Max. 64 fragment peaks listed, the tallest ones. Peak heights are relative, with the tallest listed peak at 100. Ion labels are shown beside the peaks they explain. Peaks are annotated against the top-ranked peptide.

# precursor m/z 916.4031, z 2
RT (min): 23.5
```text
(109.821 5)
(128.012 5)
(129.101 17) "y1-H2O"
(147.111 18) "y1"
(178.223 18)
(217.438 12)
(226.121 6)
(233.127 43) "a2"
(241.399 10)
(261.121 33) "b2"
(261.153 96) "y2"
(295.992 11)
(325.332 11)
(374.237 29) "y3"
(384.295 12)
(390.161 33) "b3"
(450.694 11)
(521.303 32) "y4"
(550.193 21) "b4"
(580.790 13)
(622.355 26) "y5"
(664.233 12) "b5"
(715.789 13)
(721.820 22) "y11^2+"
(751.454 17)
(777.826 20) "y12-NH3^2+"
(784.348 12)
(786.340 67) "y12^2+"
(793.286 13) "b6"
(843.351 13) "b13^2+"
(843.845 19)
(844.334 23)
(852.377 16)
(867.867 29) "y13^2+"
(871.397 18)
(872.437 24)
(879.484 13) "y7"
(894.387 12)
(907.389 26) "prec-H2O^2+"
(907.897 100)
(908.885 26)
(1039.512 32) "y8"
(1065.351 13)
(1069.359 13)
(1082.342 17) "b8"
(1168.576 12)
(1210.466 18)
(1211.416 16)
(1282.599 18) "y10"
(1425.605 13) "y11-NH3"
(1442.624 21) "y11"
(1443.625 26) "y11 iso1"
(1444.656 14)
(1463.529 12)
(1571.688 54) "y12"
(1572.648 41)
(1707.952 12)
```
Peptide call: PYEC(cam)NEC(cam)EKTFINK
How sure: near certain, 99%
Lower-ranked matches: -
PTMs: carbamidomethylation on C4 and carbamidomethylation on C7
Chemical formula: C78H118N20O27S2
Explained intensity: 58%
Measured neutral mass: 1830.792 Da

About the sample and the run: Experimental condition: run type: standard. Fragmentation: HCD. These are synthetic peptides, not a digest.